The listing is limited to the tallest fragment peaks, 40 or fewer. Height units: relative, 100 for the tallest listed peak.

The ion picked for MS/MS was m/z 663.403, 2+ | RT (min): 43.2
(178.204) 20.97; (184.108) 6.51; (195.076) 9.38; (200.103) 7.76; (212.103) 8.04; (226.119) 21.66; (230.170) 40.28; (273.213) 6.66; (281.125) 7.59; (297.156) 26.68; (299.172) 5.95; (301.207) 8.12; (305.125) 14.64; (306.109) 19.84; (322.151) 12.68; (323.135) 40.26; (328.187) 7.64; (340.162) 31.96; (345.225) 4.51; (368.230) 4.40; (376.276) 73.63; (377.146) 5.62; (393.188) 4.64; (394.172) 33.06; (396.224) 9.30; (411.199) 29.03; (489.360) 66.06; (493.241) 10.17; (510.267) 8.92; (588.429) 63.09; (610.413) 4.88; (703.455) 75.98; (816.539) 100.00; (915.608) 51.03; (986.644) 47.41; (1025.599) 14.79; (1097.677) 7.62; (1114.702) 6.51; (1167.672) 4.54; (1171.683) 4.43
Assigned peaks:
m/z 376.28: y1 +K(+229.16)
m/z 489.36: y2 +L
m/z 588.43: y3 +V
m/z 703.46: y4 +D
m/z 816.54: y5 +L
m/z 915.61: y6 +V
m/z 986.64: y7 +A
m/z 1114.70: y8 +Q
m/z 212.10: b2 +NP
m/z 340.16: b3 +Q
m/z 411.20: b4 +A
m/z 510.27: b5 +V
m/z 1097.68: y8-17
m/z 195.08: b2-17
m/z 322.15: b3-18
m/z 323.14: b3-17
m/z 393.19: b4-18
m/z 394.17: b4-17
m/z 493.24: b5-17
m/z 184.11: a2
m/z 200.10: int(QA)
m/z 226.12: int(PQ)
m/z 297.16: int(PQA)
m/z 299.17: int(QAV)
m/z 328.19: int(VLD)
m/z 396.22: int(PQAV)
m/z 230.17: intact tag
Peptide candidates:
#1 NPQAVLDVLK(+229.16) (99%)
Formula: C57[13C]4H105N14[15N]O17; Calculated mass: 1324.7917 Da; Backbone bonds with an ion: 8 of 9; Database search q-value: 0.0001; Measured neutral mass: 1324.791 Da; Residues whose order the peaks leave open: N1-P2

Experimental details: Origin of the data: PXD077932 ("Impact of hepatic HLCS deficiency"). The sample was sourced from Mus musculus. Proteins were digested with trypsin. Recorded with HCD fragmentation (instrument: Orbitrap Fusion Lumos).